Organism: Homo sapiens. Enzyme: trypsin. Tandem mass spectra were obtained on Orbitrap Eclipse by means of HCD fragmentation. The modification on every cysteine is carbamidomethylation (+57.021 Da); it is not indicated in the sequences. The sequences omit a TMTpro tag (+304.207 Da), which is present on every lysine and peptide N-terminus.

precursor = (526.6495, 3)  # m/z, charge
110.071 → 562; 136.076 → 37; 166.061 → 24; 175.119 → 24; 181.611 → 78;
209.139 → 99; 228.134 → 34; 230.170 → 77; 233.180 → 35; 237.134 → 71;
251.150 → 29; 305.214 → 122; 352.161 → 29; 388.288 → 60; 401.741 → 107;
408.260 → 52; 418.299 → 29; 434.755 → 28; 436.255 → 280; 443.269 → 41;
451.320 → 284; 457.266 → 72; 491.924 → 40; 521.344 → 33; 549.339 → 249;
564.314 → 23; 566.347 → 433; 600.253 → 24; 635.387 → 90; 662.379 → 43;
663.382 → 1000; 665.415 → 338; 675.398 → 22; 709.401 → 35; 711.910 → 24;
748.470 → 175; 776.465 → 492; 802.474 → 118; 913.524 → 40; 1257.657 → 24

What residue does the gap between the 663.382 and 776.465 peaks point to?
gap=113.083; residue=leucine or isoleucine (L/I); residue mass=113.084

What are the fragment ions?
y1 +K at 451.320 | y2 +D at 566.347 | y3 +V at 665.415 | y4 +H at 802.474 | y4(2+) at 401.741 | b1 +M at 436.255 | b2 +L at 549.339 | b3 +N at 663.382 | b4 +I at 776.465 | b5 +H at 913.524 | b5(2+) at 457.266 | b7(2+) +VD at 564.314 | a1 at 408.260 | a2 at 521.344 | a3 at 635.387 | a4 at 748.470 | int(HV-CO) at 209.139 | int(LN) at 228.134 | int(HV) at 237.134 | int(IH) at 251.150 | int(HVD) at 352.161 | H immonium at 110.071 | tag ion at 305.214

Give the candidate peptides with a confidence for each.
{"MLNIHVDK": "99%"}

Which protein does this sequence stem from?
WD repeat-containing protein 47 (WDR47, O94967), residues 264 to 271.